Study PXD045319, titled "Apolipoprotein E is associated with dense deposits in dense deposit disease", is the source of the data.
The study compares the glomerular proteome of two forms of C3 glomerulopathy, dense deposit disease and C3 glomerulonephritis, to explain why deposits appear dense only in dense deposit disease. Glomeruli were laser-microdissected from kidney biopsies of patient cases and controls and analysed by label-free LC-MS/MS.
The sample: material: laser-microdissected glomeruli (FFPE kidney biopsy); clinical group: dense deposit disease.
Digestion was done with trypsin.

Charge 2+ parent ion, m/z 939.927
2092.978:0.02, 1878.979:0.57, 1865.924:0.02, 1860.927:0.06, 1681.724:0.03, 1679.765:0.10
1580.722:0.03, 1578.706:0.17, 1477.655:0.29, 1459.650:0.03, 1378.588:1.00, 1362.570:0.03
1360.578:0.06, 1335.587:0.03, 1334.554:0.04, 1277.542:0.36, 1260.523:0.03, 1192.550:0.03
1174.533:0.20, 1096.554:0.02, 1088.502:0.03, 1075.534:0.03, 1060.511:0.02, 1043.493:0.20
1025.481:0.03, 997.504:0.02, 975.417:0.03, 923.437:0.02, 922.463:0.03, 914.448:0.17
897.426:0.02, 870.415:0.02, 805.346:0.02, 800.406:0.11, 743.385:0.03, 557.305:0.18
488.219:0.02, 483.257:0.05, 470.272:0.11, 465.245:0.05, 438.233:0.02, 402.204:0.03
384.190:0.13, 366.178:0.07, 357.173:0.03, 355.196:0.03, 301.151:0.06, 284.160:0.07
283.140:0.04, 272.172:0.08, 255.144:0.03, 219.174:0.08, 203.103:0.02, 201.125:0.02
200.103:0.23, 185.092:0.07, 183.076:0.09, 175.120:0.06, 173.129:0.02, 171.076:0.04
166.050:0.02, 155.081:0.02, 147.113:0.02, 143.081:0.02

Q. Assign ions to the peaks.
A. y1 = 175.120; y2 = 272.172; y4 = 470.272; y5 = 557.305; y6 = 743.385; y7 = 800.406; y8 = 914.448; y9 = 1043.493; y10 = 1174.533; y11 = 1277.542; y12 = 1378.588; y13 = 1477.655; y14 = 1578.706; y15 = 1679.765; b2 = 200.103; b3 = 301.151; y2-NH3 = 255.144; y8-NH3 = 897.426; y9-H2O = 1025.481; y11-NH3 = 1260.523; y12-H2O = 1360.578; y13-H2O = 1459.650; b2-NH3 = 183.076; b3-H2O = 283.140; b4-H2O = 384.190; b5-H2O = 483.257; int(TV-CO) = 173.129; int(SP) = 185.092; int(TV) = 201.125; int(TT) = 203.103

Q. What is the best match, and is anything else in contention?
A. AQTTVTCMENGWSPTPR (99%)

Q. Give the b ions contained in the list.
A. b2 and b3.

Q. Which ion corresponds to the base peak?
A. Identity of m/z 1378.588: y12 - the last 12 residues (TCMENGWSPTPR), charge 1+.

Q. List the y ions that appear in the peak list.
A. y1, y2, y4, y5, y6, y7, y8, y9, y10, y11, y12, y13, y14 and y15.

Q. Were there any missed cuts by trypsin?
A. No site was missed.